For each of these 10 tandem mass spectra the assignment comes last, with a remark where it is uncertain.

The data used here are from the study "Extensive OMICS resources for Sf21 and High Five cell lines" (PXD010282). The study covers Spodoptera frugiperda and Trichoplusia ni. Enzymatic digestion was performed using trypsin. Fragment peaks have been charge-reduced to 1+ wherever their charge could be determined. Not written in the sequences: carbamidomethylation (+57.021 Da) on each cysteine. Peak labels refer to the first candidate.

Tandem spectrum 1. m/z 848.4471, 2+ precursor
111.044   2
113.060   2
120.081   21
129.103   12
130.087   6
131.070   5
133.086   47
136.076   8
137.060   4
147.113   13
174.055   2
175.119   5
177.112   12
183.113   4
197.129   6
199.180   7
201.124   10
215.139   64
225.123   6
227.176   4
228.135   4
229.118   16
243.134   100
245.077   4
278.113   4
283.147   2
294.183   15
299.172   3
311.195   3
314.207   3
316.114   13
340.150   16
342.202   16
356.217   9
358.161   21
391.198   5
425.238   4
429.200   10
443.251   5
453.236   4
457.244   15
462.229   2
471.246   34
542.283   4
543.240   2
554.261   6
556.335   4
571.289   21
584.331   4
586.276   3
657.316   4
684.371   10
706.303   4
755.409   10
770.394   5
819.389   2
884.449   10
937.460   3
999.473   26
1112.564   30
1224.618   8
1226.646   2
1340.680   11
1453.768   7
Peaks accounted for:
mz,ion
147.113,y1 +K
294.183,y2 +F
457.244,y3 +Y
571.289,y4 +N
684.371,y5 +L
755.409,y6 +A
884.449,y7 +E
999.473,y8 +D
1112.564,y9 +I
1340.680,y11 +DI
1453.768,y12 +L
243.134,b2 +IE
356.217,b3 +L
471.246,b4 +D
584.331,b5 +I
129.103,y1-H2O
130.087,y1-NH3
554.261,y4-NH3
225.123,b2-H2O
453.236,b4-H2O
215.139,a2
443.251,a4
556.335,a5
199.180,internal II-CO
201.124,internal LD-CO
227.176,internal II
228.135,internal LN
229.118,internal LD
245.077,internal DE
278.113,internal NY
299.172,internal ALN
316.114,internal DEA
340.150,internal ELD-H2O
342.202,internal LDI
358.161,internal ELD
391.198,internal LNY
429.200,internal IDEA
120.081,immonium F
136.076,immonium Y
Top candidate: IELDIIDEALNYFK
Est. probability: 99%
Other candidates: n/a
Mods: none

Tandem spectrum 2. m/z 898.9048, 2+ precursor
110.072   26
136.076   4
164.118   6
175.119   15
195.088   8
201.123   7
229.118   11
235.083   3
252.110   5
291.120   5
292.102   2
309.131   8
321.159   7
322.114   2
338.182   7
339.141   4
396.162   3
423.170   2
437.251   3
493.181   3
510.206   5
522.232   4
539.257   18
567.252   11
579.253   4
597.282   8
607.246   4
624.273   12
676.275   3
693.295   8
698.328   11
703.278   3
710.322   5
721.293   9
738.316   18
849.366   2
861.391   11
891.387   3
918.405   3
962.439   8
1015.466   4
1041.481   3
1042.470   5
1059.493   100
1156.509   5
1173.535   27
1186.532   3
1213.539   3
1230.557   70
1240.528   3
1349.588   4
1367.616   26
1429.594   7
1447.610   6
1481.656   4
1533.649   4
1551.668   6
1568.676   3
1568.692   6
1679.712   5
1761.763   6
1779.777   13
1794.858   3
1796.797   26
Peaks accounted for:
mz,ion
175.119,y1 +R
338.182,y2 +Y
437.251,y3 +V
597.282,y4 +C
698.328,y5 +T
861.391,y6 +Y
962.439,y7 +T
1059.493,y8 +P
1173.535,y9 +N
1230.557,y10 +G
1367.616,y11 +H
1481.656,y12 +N
1568.692,y13 +S
849.366,y14^2+ +E
229.118,b2 +VE
567.252,b5 +SNH
624.273,b6 +G
738.316,b7 +N
321.159,y2-NH3
1041.481,y8-H2O
1042.470,y8-NH3
1156.509,y9-NH3
1213.539,y10-NH3
1551.668,y13-NH3
1679.712,y14-H2O
607.246,b6-NH3
721.293,b7-NH3
918.405,b9-H2O
201.123,a2
539.257,a5
710.322,a7
1796.797,parent
195.088,internal HG
252.110,internal NH
309.131,internal NHG
339.141,internal SNH
396.162,internal SNHG
423.170,internal CVY
110.072,immonium H
136.076,immonium Y
Top candidate: VESNHGNPTYTCVYR
Est. probability: 99%
Other candidates: n/a
Mods: only the fixed ones

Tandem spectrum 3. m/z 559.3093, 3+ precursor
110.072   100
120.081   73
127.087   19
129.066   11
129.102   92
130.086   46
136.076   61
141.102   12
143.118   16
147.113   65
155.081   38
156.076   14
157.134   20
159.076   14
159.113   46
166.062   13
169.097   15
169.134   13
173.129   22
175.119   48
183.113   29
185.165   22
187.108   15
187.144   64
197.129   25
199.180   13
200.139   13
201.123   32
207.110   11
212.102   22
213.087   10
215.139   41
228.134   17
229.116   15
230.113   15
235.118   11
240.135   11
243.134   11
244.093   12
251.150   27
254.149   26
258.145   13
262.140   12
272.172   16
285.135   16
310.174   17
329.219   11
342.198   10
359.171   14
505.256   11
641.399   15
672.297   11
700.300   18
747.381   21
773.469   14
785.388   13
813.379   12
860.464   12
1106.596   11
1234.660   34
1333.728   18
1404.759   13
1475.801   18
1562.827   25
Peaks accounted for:
mz,ion
175.119,y1 +R
272.172,y2 +P
1106.596,y9
1234.660,y10 +Q
1333.728,y11 +V
1475.801,y13 +AA
1562.827,y14 +S
201.123,b2 +LS
1404.759,b13
183.113,b2-H2O
254.149,b3-H2O
173.129,a2
212.102,internal SAA-H2O
230.113,internal SAA
136.076,immonium Y
Top candidate: LSAAVQSVVEYTRPR
Est. probability: 99%
Other candidates: n/a
Mods: none
Source protein: Complex I assembly factor ACAD9, mitochondrial (LOC118278532, A0A9R0DHK0)
Location: 304-318

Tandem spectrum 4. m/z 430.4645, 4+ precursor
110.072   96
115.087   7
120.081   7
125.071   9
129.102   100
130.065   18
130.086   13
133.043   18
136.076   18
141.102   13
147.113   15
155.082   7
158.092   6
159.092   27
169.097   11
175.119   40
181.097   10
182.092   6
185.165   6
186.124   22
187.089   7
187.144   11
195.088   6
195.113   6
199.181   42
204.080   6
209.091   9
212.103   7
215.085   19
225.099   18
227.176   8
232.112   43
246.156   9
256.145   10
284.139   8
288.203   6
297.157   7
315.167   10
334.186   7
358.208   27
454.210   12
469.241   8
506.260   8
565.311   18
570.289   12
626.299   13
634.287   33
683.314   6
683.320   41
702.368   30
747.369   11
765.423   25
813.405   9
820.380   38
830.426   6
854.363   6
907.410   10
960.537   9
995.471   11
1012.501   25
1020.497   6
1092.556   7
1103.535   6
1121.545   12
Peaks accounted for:
mz,ion
175.119,y1 +R
246.156,y2 +A
626.299,y6
683.320,y7 +G
820.380,y8 +H
907.410,y9 +S
454.210,y9^2+
1020.497,y10 +L
1121.545,y11 +T
186.124,b2 +GK
315.167,b3 +E
158.092,y1-NH3
1103.535,y11-H2O
169.097,b2-NH3
297.157,b3-H2O
110.072,immonium H
159.092,immonium W
Top candidate: GKEPWTLSHGGADHAR
Est. probability: 99%
Other candidates: n/a
Mods: none

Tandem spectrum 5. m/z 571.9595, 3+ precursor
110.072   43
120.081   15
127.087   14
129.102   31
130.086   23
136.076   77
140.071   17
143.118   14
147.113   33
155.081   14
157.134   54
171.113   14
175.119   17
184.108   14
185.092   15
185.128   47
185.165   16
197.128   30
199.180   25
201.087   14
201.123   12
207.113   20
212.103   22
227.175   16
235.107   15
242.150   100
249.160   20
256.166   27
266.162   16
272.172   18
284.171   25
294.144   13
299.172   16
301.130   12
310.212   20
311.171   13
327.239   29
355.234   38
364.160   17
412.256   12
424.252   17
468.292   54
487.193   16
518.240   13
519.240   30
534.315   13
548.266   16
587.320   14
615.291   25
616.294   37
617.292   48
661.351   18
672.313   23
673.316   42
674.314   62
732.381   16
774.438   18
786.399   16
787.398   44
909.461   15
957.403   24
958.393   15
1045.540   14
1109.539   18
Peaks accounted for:
mz,ion
147.113,y1 +K
284.171,y2 +H
534.315,y4 +HI
909.461,y7 +LM(ox)D
1109.539,y9 +AE
129.102,y1-H2O
130.086,y1-NH3
266.162,y2-H2O
732.381,y6-CH4SO
1045.540,y9-CH4SO
212.103,b2-H2O
311.171,b3-H2O
424.252,b4-H2O
587.320,b5-H2O
787.398,b7-H2O
110.072,immonium H
136.076,immonium Y
Top candidate: QTVLYAELM(ox)DHIHK
Est. probability: 90%
Other candidates: n/a
Mods: oxidation on M9

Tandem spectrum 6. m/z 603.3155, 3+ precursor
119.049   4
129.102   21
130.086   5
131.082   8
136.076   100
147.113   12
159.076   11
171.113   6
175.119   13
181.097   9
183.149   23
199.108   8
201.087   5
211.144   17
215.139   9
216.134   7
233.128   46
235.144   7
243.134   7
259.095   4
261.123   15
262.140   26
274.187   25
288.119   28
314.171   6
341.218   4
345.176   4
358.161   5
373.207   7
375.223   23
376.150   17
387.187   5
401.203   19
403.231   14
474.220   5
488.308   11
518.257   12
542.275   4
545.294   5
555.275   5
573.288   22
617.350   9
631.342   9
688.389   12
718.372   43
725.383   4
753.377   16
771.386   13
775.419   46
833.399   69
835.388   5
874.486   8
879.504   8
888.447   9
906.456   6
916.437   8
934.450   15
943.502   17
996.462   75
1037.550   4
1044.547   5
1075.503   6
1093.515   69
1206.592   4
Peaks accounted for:
mz,ion
147.113,y1 +K
262.140,y2 +D
375.223,y3 +I
488.308,y4 +I
617.350,y5 +E
688.389,y6 +A
775.419,y7 +S
874.486,y8 +V
1037.550,y9 +Y
216.134,b2 +SK
345.176,b3 +E
474.220,b4 +E
573.288,b5 +V
771.386,b7 +PT
934.450,b8 +Y
129.102,y1-H2O
130.086,y1-NH3
199.108,b2-NH3
555.275,b5-H2O
753.377,b7-H2O
916.437,b8-H2O
545.294,a5
906.456,a8
288.119,internal SAE
314.171,internal AEI
358.161,internal EEV
387.187,internal KEE
401.203,internal SAEI
136.076,immonium Y
Top candidate: SKEEVPTYVSAEIIDK
Est. probability: 99%
Other candidates: n/a
Mods: none
Source protein: SFRICE_008488 (LOC118268267, A0A2H1WUQ7)
Location: 60-75

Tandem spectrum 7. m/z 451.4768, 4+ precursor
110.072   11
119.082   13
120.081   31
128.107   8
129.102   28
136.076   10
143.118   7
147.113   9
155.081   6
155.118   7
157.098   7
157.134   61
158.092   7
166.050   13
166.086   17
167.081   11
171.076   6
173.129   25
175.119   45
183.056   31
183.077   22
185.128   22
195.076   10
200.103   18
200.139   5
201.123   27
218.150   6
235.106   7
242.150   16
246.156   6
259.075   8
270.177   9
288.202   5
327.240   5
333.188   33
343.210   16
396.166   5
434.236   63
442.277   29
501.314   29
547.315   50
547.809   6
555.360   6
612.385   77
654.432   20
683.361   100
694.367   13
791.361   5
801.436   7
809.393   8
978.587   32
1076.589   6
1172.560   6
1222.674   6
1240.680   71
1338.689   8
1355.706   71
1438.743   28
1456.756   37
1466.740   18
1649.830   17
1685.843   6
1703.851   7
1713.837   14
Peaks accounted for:
mz,ion
175.119,y1 +R
246.156,y2 +A
333.188,y3 +S
434.236,y4 +T
547.315,y5 +L
978.587,y8 +RFK
1240.680,y10 +FD
1355.706,y11 +D
1456.756,y12 +T
200.103,b2 +AQ
158.092,y1-NH3
1076.589,y9-NH3
1222.674,y10-H2O
1338.689,y11-NH3
1438.743,y12-H2O
1713.837,y14-H2O
183.077,b2-NH3
120.081,immonium F
Top candidate: AQM(ox)TDFDRFKLTSAR
Est. probability: 85%
Other candidates: AQMTDYDRFKLTSAR [15%]
Mods: oxidation on M3

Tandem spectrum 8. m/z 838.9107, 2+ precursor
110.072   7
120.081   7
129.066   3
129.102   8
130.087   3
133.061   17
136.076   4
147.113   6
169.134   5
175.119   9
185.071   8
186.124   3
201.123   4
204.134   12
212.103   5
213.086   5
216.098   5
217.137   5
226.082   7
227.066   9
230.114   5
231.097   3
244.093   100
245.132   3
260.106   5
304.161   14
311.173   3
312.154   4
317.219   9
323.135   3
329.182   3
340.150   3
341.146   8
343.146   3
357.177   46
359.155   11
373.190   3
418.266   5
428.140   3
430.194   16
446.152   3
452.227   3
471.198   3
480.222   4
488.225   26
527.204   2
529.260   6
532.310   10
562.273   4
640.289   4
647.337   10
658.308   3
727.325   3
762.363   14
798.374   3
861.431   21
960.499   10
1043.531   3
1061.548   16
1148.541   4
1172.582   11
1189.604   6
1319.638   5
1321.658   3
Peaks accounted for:
mz,ion
147.113,y1 +K
204.134,y2 +G
317.219,y3 +L
418.266,y4 +T
532.310,y5 +N
647.337,y6 +D
762.363,y7 +D
861.431,y8 +V
960.499,y9 +V
1061.548,y10 +T
1189.604,y11 +Q
244.093,b2 +DQ
357.177,b3 +L
129.102,y1-H2O
130.087,y1-NH3
186.124,y2-H2O
1043.531,y10-H2O
1172.582,y11-NH3
226.082,b2-H2O
227.066,b2-NH3
340.150,b3-NH3
216.098,a2
329.182,a3
201.123,internal TV
212.103,internal QT-H2O
217.137,internal LM-CO
230.114,internal QT
245.132,internal LM
260.106,internal MQ
373.190,internal QLM
446.152,internal DDNT
Top candidate: DQLMQTVVDDNTLGK
Est. probability: 99%
Other candidates: n/a
Mods: none

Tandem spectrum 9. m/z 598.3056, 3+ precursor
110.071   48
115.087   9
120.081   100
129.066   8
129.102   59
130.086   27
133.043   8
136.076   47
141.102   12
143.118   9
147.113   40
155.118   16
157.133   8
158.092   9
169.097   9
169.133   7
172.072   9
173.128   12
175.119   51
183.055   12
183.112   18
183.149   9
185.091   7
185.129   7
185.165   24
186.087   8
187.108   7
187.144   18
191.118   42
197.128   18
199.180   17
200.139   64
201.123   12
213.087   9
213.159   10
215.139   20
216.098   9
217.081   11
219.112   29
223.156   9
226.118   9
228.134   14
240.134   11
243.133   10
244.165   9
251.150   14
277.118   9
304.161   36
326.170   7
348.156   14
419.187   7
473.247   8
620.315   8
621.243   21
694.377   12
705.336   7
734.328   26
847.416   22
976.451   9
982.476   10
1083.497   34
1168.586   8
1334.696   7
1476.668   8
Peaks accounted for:
mz,ion
147.113,y1 +K
694.377,y6
228.134,b2 +NI
129.102,y1-H2O
130.086,y1-NH3
200.139,a2
120.081,immonium F
Top candidate: NIGNTDLENKFSEAIK
Est. probability: 60%
Other candidates: n/a

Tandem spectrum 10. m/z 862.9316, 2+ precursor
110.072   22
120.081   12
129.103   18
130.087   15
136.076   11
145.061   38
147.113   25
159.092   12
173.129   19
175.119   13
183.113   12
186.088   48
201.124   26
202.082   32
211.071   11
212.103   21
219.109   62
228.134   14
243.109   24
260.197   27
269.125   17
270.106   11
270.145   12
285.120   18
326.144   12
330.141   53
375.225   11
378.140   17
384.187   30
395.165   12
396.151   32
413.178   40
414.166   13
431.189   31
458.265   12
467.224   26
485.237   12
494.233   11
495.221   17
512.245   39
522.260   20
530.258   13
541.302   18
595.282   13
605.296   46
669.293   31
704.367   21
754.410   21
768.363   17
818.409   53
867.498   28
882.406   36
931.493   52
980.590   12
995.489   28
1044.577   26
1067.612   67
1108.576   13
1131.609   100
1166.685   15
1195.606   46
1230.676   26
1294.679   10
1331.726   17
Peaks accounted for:
mz,ion
147.113,y1 +K
260.197,y2 +L
375.225,y3 +D
522.260,y4 +M(ox)
669.293,y5 +M(ox)
768.363,y6 +V
882.406,y7 +N
995.489,y8 +L
1108.576,y9 +L
1195.606,y10 +S
1294.679,y11 +V
145.061,b2 +SG
202.082,b3 +G
330.141,b4 +Q
431.189,b5 +T
530.258,b6 +V
129.103,y1-H2O
130.087,y1-NH3
458.265,y4-CH4SO
605.296,y5-CH4SO
704.367,y6-CH4SO
818.409,y7-CH4SO
931.493,y8-CH4SO
1044.577,y9-CH4SO
1131.609,y10-CH4SO
1230.676,y11-CH4SO
1331.726,y12-CH4SO
413.178,b5-H2O
414.166,b5-NH3
512.245,b6-H2O
243.109,internal GGQ
Top candidate: SGGQTVSLLNVM(ox)M(ox)DLK
Est. probability: 99%
Other candidates: n/a
Mods: oxidation on M12 and oxidation on M13